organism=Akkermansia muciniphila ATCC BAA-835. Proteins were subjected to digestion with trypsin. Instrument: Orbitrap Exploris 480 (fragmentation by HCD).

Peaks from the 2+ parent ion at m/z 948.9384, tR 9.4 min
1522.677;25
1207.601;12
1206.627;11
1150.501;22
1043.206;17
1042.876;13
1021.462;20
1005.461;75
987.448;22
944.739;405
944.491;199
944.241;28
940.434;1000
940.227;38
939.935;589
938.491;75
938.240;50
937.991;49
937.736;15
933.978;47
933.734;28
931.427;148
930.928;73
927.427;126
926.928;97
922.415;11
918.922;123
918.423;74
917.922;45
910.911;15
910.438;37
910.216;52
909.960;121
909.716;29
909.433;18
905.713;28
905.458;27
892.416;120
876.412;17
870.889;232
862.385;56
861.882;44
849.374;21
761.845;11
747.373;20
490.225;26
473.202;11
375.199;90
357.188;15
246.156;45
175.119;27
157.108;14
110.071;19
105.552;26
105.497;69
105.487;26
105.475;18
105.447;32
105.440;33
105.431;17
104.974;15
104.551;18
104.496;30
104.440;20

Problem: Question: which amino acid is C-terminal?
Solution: Arginine (R)

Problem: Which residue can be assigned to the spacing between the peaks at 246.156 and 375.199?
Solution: Subtraction gives 129.043, which matches the residue mass of glutamate (E) (129.043).

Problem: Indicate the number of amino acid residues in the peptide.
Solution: 16 residues long.

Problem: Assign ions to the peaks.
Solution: 157.108 (y(1)-H2O) | 175.119 (y(1)) | 246.156 (y(2)) | 357.188 (y(3)-H2O) | 375.199 (y(3)) | 473.202 (y(4)-NH3) | 490.225 (y(4)) | 747.373 (y(6)) | 761.845 (b(13)^2) | 861.882 (b(15)^2) | 862.385 (b(15)^2 iso1) | 870.889 (y(15)^2) | 876.412 (y(7)) | 892.416 (b(8)) | 939.935 (parent-H2O^2) | 940.434 (parent-H2O^2 iso1) | 987.448 (y(8)-H2O) | 1005.461 (y(8)) | 1021.462 (b(9)) | 1150.501 (b(10)) | 1522.677 (b(13))

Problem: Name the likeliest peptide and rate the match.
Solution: RTYSPTADEETRDEAR, almost certain

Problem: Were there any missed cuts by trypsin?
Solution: Cleavage did not occur after R1 and R12; the total is 2.

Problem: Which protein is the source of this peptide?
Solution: OmpA/MotB domain protein (Amuc_0682, B2UPY4), residues 412 to 427.

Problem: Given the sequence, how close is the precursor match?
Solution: Expected m/z 948.9377; deviation +0.7 ppm.